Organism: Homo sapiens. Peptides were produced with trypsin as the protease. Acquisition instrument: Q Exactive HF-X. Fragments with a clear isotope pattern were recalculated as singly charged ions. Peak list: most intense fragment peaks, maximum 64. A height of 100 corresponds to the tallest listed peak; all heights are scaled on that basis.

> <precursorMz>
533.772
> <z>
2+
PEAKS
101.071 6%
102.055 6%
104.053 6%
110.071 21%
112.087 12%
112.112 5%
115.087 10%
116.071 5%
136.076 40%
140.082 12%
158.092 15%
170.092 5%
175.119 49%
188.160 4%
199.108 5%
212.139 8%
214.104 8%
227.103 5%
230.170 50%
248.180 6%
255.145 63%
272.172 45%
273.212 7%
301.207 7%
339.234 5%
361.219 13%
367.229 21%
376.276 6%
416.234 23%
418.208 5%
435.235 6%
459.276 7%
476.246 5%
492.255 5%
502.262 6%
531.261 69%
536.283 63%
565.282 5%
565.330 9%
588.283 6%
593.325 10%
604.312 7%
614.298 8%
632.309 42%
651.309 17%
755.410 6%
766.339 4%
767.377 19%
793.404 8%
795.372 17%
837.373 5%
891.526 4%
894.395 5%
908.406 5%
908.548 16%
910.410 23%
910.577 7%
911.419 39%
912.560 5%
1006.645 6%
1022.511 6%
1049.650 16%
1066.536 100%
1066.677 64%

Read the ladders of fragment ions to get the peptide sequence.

Precursor at m/z 533.772 and 2+, hence neutral mass 1065.529 Da.

y series from the C-terminal end, starting value H2O + H+ (19.018):
y1 175.119: +156.101 = R
y2 272.172: +97.053 = P
y3 435.235: +163.063 = Y
y4 536.283: +101.048 = T
y5 651.309: +115.026 = D
y6 766.339: +115.030 = D
From the final y ion to the whole peptide (MH+): 300.20 = A with the terminal +229.16

Reading the b ions from the N-terminus, with a proton (1.007) as the start:
b1 301.207: +300.200 = A with the terminal +229.16
b2 416.234: +115.027 = D
b3 531.261: +115.027 = D
b4 632.309: +101.048 = T
b5 795.372: +163.063 = Y
Between the last b ion and the whole peptide (MH+ - H2O): 253.15 = perhaps P + R (order unknown)

The peptide assignment is (+229.16)-ADDTYPR, for which the calculated mass is 1065.529 Da.

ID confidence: 99%
Explained peaks:
immonium R-NH3 112.09
immonium Y 136.08
y1-NH3 158.09
y1 175.12
intact tag 230.17
y2-NH3 255.15
y2 272.17
a1 273.21
b1 301.21
b2 416.23
y3-NH3 418.21
y3 435.24
b3 531.26
y4 536.28
a4 604.31
b4-H2O 614.30
b4 632.31
y5 651.31
y6 766.34
a5 767.38
b5 795.37
precursor 1066.54